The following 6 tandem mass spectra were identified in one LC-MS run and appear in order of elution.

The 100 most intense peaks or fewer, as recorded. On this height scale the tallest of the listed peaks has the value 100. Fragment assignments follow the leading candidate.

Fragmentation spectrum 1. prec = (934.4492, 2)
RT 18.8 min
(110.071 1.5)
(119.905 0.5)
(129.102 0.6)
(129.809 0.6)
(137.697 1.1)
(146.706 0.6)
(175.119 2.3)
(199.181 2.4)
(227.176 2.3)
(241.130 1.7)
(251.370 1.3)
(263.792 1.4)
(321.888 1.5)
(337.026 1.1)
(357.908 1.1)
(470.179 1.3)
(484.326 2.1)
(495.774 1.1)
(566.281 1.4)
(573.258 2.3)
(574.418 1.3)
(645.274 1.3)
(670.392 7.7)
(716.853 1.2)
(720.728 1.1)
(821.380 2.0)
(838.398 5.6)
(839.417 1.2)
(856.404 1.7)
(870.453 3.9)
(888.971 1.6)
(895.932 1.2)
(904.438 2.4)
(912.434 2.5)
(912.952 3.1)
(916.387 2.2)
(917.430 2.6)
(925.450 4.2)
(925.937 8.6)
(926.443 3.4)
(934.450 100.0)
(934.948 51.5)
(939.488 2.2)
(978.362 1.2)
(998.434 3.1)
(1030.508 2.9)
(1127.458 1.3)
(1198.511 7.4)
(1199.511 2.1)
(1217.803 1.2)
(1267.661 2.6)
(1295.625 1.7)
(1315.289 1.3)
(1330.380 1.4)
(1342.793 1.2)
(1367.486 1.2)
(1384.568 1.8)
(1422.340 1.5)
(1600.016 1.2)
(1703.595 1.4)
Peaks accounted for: 110.071: immonium H, 175.119: y1, 199.181: a2, 227.176: b2, 484.326: b4, 573.258: y4, 670.392: b6, 716.853: b13(2+), 821.380: y14(2+), 838.398: y7, 870.453: b8, 925.450: p-18(2+), 925.937: p-17(2+), 926.443: p-17(2+) iso1, 934.450: p(2+), 934.948: p(2+) iso1, 998.434: y8, 1030.508: b9, 1127.458: y9, 1198.511: y10, 1199.511: y10 iso1, 1295.625: b12, 1384.568: y12
First choice: LLTRADAEC[+57.0215]PPAHTC[+57.0215]R
Probability: 99%
Modifications: carbamidomethylation on C9 and carbamidomethylation on C15 | Calculated mass: 1866.8829 Da | Error: +0.5 ppm | Explained intensity: 80% | Cleavages seen: 9 of 15 | Order not shown by the fragments: T3-R4, A5-D6, P10-A12, T14-C15

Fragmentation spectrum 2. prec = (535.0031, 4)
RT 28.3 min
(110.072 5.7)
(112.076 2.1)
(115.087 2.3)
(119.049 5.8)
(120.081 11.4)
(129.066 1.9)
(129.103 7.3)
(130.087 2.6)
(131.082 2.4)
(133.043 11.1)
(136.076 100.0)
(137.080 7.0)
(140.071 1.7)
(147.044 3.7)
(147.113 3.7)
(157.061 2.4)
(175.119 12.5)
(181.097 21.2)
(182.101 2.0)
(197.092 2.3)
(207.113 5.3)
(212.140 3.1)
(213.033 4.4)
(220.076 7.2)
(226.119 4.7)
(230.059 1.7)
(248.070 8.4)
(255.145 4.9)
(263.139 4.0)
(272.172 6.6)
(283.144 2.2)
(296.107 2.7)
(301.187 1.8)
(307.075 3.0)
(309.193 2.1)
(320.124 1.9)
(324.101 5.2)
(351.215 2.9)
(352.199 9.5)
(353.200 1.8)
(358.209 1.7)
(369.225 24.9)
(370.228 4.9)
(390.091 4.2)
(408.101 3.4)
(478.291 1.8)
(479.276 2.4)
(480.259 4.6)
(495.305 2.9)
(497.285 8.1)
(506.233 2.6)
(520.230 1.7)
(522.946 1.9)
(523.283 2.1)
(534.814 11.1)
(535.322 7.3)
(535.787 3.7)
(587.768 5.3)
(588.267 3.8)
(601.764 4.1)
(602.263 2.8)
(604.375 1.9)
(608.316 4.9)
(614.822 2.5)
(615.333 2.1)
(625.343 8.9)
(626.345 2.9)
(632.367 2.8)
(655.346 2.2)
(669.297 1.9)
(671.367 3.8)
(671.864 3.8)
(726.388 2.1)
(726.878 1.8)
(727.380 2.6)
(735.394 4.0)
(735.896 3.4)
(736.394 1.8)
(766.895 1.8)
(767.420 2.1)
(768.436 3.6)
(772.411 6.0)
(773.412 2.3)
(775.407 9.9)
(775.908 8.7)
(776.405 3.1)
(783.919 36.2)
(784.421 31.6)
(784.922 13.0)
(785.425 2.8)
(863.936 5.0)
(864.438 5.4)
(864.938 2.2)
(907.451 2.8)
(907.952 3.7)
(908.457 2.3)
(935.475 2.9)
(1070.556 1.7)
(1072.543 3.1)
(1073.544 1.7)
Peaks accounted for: 110.072: immonium H, 120.081: immonium F, 133.043: immonium C(cam), 136.076: immonium Y, 137.080: immonium Y iso1, 175.119: y1, 220.076: int. C[+57.0215]S-28, 226.119: int. PQ, 230.059: int. C[+57.0215]S-18, 248.070: int. C[+57.0215]S, 255.145: y2-17, 272.172: y2, 296.107: a2, 324.101: b2, 351.215: y3-18, 352.199: y3-17, 353.200: y3-17 iso1, 369.225: y3, 370.228: y3 iso1, 390.091: int. C[+57.0215]SC[+57.0215]-18, 408.101: int. C[+57.0215]SC[+57.0215], 479.276: y4-18, 480.259: y4-17, 495.305: int. PQLR, 497.285: y4, 522.946: y12(3+), 523.283: y12(3+) iso1, 601.764: b9(2+), 602.263: b9(2+) iso1, 608.316: y5-17, 614.822: y9(2+), 625.343: y5, 626.345: y5 iso1, 632.367: int. PQLRH, 671.367: y10(2+), 671.864: y10(2+) iso1, 726.878: y11-17(2+), 727.380: y11-17(2+) iso1, 735.394: y11(2+), 735.896: y11(2+) iso1, 736.394: y11(2+) iso2, 772.411: y6, 773.412: y6 iso1, 775.407: y12-17(2+), 775.908: y12-17(2+) iso1, 776.405: y12-17(2+) iso2, 783.919: y12(2+), 784.421: y12(2+) iso1, 784.922: y12(2+) iso2, 785.425: y12(2+) iso3, 863.936: y13(2+), 864.438: y13(2+) iso1, 864.938: y13(2+) iso2, 907.451: y14(2+), 907.952: y14(2+) iso1, 908.457: y14(2+) iso2, 935.475: y7, 1072.543: y8, 1073.544: y8 iso1
First choice: YC[+57.0215]SC[+57.0215]PQLRHYFQQPPR
Probability: 99%
Modifications: carbamidomethylation on C2 and carbamidomethylation on C4 | Calculated mass: 2135.9782 Da | Error: +2.4 ppm | Explained intensity: 76% | Cleavages seen: 14 of 15 | Order not shown by the fragments: Y1-C2

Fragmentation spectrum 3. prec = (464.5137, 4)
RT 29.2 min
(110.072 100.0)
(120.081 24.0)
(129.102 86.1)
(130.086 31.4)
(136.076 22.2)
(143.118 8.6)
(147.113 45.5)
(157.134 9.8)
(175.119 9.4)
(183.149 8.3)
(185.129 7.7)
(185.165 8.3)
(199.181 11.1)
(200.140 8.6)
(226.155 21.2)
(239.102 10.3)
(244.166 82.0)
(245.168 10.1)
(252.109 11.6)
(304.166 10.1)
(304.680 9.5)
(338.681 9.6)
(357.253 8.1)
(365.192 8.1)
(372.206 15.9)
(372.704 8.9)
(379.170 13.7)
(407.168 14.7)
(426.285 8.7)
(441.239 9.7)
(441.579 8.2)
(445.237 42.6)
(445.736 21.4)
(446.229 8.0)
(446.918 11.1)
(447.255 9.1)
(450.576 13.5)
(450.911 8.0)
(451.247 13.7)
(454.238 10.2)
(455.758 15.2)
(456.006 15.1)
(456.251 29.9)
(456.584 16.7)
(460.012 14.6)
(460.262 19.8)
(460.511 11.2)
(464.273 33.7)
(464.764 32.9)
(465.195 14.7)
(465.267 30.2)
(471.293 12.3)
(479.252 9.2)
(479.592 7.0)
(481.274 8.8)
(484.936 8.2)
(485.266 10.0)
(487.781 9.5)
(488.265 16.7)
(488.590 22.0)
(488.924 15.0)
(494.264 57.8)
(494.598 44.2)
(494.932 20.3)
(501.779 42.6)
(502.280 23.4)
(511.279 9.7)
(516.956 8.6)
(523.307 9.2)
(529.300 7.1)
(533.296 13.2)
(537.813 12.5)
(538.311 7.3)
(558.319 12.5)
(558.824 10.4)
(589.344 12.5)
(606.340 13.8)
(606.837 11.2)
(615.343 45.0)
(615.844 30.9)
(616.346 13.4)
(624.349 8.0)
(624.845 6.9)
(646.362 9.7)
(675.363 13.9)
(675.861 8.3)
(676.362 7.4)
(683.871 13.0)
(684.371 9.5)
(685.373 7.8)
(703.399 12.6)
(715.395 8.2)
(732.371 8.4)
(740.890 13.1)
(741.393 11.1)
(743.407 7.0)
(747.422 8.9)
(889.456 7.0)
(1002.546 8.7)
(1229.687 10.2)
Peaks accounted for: 110.072: immonium H, 129.102: y1-18, 130.086: y1-17, 147.113: y1, 226.155: y2-18, 244.166: y2, 245.168: y2 iso1, 252.109: int. NH, 304.680: y5(2+), 338.681: b6-18(2+), 357.253: y3, 365.192: int. LNH, 407.168: b4-18, 445.237: b8-18(2+), 445.736: b8-18(2+) iso1, 454.238: b8(2+), 460.012: p-18(4+), 460.262: p-17(4+), 460.511: p-17(4+) iso1, 471.293: y4, 501.779: b9-18(2+), 502.280: b9-18(2+) iso1, 523.307: y13(3+), 558.319: b10-18(2+), 558.824: b10-18(2+) iso1, 615.343: b11-18(2+), 615.844: b11-18(2+) iso1, 616.346: b11-18(2+) iso2, 624.349: b11(2+), 624.845: b11(2+) iso1, 683.871: b12-18(2+), 684.371: b12-18(2+) iso1, 740.890: b13-18(2+), 741.393: b13-18(2+) iso1, 889.456: b8-18, 1002.546: b9-18, 1229.687: b11-18
First choice: EGTHIRVNLLNHNIPK
Probability: 99%
Modifications: none | Calculated mass: 1854.0224 Da | Error: +1.8 ppm | Explained intensity: 49% | Cleavages seen: 7 of 15 | Order not shown by the fragments: E1-T3, H4-N8, L9-N11

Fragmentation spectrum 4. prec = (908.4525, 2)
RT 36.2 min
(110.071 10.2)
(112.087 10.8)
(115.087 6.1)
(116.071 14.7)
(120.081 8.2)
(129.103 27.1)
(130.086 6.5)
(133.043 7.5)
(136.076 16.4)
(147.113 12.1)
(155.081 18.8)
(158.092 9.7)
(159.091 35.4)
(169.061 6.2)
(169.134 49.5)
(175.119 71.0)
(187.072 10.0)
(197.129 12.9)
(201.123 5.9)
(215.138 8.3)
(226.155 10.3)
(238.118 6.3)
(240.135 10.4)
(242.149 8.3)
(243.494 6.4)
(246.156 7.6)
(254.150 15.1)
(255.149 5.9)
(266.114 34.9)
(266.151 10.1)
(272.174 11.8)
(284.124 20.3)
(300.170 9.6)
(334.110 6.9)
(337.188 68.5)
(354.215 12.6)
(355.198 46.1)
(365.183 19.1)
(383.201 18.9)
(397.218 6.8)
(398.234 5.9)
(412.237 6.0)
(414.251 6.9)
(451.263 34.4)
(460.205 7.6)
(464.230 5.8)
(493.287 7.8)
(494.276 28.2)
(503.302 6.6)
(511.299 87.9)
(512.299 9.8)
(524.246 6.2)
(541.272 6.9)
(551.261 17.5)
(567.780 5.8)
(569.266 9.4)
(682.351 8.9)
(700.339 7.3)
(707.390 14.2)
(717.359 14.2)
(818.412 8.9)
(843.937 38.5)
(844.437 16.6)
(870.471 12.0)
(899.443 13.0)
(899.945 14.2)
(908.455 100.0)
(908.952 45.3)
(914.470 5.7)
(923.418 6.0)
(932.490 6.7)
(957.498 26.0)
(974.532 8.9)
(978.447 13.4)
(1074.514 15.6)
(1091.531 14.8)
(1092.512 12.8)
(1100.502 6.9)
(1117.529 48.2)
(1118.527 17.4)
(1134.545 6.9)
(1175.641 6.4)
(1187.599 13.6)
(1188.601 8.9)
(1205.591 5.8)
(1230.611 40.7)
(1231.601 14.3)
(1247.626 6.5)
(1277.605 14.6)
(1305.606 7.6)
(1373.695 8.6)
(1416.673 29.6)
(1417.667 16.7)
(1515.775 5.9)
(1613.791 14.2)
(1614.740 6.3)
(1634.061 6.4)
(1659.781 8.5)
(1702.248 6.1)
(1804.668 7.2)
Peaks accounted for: 112.087: immonium R-17, 133.043: immonium C(cam), 136.076: immonium Y, 155.081: int. GP, 158.092: y1-17, 159.091: immonium W, 169.061: b2-18, 169.134: int. PV-28, 175.119: y1, 187.072: b2, 197.129: int. PV, 240.135: int. PAA, 246.156: y2, 254.150: int. GPV, 266.114: b3-18, 266.151: int. PPA, 284.124: b3, 300.170: y3-17, 337.188: int. PPAA, 365.183: b4-18, 397.218: y4-17, 414.251: y4, 460.205: int. WLC[+57.0215], 494.276: y5-17, 511.299: y5, 512.299: y5 iso1, 551.261: b5-18, 567.780: y10(2+), 569.266: b5, 682.351: b6, 707.390: y7-17, 717.359: y12(2+), 843.937: y15(2+), 844.437: y15(2+) iso1, 870.471: y8-17, 899.443: p-18(2+), 899.945: p-18(2+) iso1, 908.455: p(2+), 908.952: p(2+) iso1, 957.498: y9-17, 974.532: y9, 1117.529: y10-17, 1118.527: y10-17 iso1, 1134.545: y10, 1230.611: y11-17, 1247.626: y11, 1277.605: a11, 1305.606: b11, 1416.673: y12-17, 1417.667: y12-17 iso1, 1515.775: y13-17
First choice: EGPVWLC[+57.0215]SYGRPPAAR
Probability: 99%
Modifications: carbamidomethylation on C7 | Calculated mass: 1814.8886 Da | Error: +1.0 ppm | Explained intensity: 69% | Cleavages seen: 11 of 15 | Order not shown by the fragments: S8-R11, P13-A14

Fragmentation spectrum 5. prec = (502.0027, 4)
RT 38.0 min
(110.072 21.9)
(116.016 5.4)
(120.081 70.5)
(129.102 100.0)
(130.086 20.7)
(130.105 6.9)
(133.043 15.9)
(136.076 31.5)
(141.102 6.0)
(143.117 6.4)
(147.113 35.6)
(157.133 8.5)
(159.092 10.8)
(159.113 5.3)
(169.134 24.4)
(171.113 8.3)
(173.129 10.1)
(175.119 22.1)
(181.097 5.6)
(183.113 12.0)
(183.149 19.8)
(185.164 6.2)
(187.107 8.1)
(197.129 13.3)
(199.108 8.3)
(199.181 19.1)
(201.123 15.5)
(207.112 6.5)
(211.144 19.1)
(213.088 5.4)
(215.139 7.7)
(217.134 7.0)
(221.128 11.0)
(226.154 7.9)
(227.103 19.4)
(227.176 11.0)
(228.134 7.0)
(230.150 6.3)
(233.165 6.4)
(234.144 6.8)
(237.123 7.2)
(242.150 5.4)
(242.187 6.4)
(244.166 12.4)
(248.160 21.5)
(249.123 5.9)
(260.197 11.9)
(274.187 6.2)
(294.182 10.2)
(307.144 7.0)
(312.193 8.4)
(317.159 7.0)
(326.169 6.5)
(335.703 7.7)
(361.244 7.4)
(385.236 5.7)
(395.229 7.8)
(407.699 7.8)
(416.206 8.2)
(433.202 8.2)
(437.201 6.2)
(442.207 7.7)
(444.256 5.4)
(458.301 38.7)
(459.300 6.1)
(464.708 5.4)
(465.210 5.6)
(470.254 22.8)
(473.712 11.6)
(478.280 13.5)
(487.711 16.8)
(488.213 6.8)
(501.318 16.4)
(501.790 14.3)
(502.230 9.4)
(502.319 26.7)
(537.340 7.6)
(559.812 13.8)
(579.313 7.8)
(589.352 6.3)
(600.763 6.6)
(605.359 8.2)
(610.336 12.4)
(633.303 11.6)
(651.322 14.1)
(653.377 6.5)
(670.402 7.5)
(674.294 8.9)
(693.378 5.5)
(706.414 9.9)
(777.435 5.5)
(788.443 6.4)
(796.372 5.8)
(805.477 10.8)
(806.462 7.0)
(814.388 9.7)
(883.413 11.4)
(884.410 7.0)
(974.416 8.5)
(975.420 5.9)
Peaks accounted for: 110.072: immonium H, 120.081: immonium F, 129.102: y1-18, 130.086: y1-17, 130.105: y1-18 iso1, 133.043: immonium C(cam), 136.076: immonium Y, 147.113: y1, 230.150: y2-18, 248.160: y2, 294.182: y5-18(2+), 312.193: int. PLT, 317.159: b5-18(2+), 326.169: b5(2+), 361.244: y3, 407.699: b6(2+), 458.301: y4, 459.300: y4 iso1, 487.711: b7(2+), 488.213: b7(2+) iso1, 600.763: b9(2+), 605.359: y5, 633.303: b5-18, 651.322: b5, 706.414: y6, 796.372: b6-18, 805.477: y7, 814.388: b6, 974.416: b7, 975.420: b7 iso1
First choice: EHRLDYC[+57.0215]PEVTFPLTK
Probability: 99%
Modifications: carbamidomethylation on C7 | Calculated mass: 2003.9775 Da | Error: +2.1 ppm | Explained intensity: 44% | Cleavages seen: 10 of 15 | Order not shown by the fragments: E1-D5, P8-E9

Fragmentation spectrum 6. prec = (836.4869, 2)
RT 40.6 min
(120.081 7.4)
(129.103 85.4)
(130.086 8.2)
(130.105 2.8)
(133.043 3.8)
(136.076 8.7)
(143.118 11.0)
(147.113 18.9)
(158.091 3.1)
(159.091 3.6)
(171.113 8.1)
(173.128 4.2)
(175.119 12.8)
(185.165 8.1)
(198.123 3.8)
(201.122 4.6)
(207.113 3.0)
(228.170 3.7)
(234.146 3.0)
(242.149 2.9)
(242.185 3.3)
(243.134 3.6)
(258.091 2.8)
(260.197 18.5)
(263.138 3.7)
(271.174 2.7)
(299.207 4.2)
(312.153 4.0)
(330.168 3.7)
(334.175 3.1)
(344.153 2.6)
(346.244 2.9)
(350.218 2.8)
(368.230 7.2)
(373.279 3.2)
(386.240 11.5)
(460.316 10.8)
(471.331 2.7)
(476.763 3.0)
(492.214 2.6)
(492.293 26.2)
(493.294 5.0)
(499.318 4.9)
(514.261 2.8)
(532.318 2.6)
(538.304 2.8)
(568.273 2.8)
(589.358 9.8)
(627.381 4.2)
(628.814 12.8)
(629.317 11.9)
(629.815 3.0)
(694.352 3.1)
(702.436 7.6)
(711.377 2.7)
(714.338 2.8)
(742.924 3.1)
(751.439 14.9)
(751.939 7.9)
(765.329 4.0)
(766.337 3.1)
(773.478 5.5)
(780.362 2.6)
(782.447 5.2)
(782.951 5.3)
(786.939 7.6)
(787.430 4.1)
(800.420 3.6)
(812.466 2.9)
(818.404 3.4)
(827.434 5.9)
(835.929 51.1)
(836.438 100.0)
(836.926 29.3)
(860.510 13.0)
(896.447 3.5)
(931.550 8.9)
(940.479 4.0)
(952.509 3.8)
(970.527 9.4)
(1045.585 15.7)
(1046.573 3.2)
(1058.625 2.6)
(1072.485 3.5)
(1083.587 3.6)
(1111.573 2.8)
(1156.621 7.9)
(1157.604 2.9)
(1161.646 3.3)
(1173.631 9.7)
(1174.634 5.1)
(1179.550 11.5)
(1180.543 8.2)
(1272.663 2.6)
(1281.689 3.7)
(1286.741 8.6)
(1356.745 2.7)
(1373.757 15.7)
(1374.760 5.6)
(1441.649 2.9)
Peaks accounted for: 129.103: y1-18, 130.086: y1-17, 130.105: y1-18 iso1, 143.118: a2, 147.113: y1, 171.113: b2, 173.128: int. SL-28, 201.122: int. SL, 228.170: int. VK, 242.149: int. LQ, 242.185: y2-18, 243.134: int. IE, 260.197: y2, 299.207: b3, 312.153: int. IES-18, 330.168: int. IES, 368.230: b4-18, 373.279: y3, 386.240: b4, 460.316: y4, 471.331: a5, 476.763: b10-18(2+), 499.318: b5, 589.358: y5, 627.381: b6, 702.436: y6, 742.924: y14-17(2+), 751.439: y14(2+), 751.939: y14(2+) iso1, 773.478: y7, 812.466: b8, 860.510: y8, 931.550: y9, 952.509: b10-18, 970.527: b10, 1045.585: y10, 1156.621: y11-17, 1173.631: y11, 1174.634: y11 iso1, 1281.689: b13-18, 1286.741: y12, 1356.745: y13-17, 1373.757: y13, 1374.760: y13 iso1
First choice: AVKSLQNASAIESILK
Probability: 99%
Modifications: none | Calculated mass: 1670.9567 Da | Error: +1.5 ppm | Explained intensity: 47% | Cleavages seen: 14 of 15 | Order not shown by the fragments: A1-V2

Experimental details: Sample conditions: run type: standard. These are HCD spectra. Source: synthetic peptides.